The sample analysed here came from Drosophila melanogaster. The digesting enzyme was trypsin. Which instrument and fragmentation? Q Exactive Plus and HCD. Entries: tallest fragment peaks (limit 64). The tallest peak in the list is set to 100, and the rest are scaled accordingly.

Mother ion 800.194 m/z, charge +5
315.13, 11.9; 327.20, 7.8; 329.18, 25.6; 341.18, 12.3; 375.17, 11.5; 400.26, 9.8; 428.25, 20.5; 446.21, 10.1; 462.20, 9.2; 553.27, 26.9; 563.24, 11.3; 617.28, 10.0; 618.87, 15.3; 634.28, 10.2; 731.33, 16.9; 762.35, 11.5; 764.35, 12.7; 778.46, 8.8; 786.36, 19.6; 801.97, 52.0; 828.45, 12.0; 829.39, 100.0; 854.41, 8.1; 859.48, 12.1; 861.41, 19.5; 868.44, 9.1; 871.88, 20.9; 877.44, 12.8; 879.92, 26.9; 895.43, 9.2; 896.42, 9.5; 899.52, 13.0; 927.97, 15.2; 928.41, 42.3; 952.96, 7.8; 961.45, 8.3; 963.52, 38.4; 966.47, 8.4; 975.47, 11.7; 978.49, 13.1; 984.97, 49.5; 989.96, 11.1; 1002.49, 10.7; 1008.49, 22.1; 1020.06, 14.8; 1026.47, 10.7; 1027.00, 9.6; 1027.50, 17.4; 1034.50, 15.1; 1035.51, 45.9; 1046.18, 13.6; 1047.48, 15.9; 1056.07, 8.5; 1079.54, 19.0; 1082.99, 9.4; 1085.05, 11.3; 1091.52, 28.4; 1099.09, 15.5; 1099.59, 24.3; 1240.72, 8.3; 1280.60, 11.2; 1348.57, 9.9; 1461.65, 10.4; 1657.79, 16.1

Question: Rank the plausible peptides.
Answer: GAADFTAQVIVLNHPGQIAN[Deamidated]GYTPVLDC[Nethylmaleimide]HTAHIAC[Nethylmaleimide]K (98%)

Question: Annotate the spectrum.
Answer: 315.13: b4, 327.20: internal VLN, 375.17: y2, 446.21: y3, 462.20: b5, 553.27: y13+++, 563.24: b6, 617.28: y9++, 634.28: b7, 731.33: y11++, 762.35: b8, 829.39: y13++, 861.41: b9, 868.44: y7, 879.92: y14++, 961.45: y15++, 975.47: y25+++, 989.96: y16++, 1008.49: y26+++, 1046.18: y27+++, 1047.48: y17++, 1082.99: y18++, 1280.60: y22++, 1348.57: y10, 1461.65: y11, 1657.79: y13

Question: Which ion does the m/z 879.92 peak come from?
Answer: The peak at m/z 879.92 is assigned to y14++, which represents the last 14 residues (TPVLDCHTAHIACK), charge 2+.